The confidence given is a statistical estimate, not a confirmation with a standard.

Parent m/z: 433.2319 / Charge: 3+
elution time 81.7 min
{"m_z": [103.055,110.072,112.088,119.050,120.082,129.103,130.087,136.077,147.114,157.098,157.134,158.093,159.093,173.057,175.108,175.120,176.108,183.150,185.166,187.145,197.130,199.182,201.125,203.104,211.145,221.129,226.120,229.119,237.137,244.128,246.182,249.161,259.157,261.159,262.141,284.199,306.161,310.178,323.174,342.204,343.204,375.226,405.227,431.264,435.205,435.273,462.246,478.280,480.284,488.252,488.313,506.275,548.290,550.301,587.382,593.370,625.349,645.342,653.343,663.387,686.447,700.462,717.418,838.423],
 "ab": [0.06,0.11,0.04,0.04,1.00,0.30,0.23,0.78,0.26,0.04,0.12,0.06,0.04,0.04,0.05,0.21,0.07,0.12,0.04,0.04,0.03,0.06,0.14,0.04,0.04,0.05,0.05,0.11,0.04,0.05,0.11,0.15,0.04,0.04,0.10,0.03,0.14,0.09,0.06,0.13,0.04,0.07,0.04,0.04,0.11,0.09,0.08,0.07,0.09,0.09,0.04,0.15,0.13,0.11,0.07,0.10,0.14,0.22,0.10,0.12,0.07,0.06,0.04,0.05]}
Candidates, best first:
1) RFTTFPIEMR (0.99)
PTMs: none | Formula: C59H92N16O15S | Cleavages seen: 7 of 9 | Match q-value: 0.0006 | Measured neutral mass: 1296.674 Da | Residues the ladder does not order: R1-T3
Peak assignments:
112.088: imm(R-NH3)
120.082: imm(F)
158.093: y1-NH3
175.120: y1
306.161: y2
323.174: y5++
405.227: b3
435.205: y3
478.280: a4
488.252: b8-NH3++
506.275: b4
548.290: y4
625.349: a5
645.342: y5
653.343: b5

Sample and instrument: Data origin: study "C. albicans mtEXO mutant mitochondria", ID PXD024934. Source species: Candida albicans. Sample details: material: isolated mitochondria; extract: FASP trypsin digest. Proteins were digested with trypsin. Acquisition details: instrument LTQ Orbitrap Elite, fragmentation HCD.